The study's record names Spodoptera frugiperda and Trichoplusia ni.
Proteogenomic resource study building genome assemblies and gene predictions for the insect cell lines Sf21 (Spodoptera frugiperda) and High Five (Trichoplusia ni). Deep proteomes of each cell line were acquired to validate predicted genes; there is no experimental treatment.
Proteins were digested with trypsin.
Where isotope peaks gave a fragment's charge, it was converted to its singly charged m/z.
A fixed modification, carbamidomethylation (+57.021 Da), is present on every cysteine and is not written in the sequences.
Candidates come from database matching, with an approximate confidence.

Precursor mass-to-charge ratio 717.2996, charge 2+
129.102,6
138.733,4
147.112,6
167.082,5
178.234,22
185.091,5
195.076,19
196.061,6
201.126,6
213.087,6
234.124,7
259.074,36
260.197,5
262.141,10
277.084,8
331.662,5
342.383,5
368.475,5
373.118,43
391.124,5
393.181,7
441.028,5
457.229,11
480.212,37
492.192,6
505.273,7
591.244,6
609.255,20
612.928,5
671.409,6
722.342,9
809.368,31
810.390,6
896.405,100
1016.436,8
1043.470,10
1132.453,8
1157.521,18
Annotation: [(129.10, "y1-H2O"), (147.11, "y1"), (213.09, "b2-CH4SO"), (259.07, "b2-H2O"), (262.14, "y2"), (277.08, "b2"), (373.12, "b3-H2O"), (391.12, "b3"), (393.18, "y3"), (480.21, "y4"), (591.24, "y5-H2O"), (609.26, "y5"), (722.34, "y6"), (809.37, "y7"), (896.41, "y8"), (1043.47, "y9"), (1157.52, "y10")]
Peptide call: EM[+15.9949]NFSSIESMDK (prob. 0.99)
Molecular formula: C58H92N14O24S2 | Calculated mass: 1432.5850 Da | Error: -0.3 ppm | Matched intensity: 70% | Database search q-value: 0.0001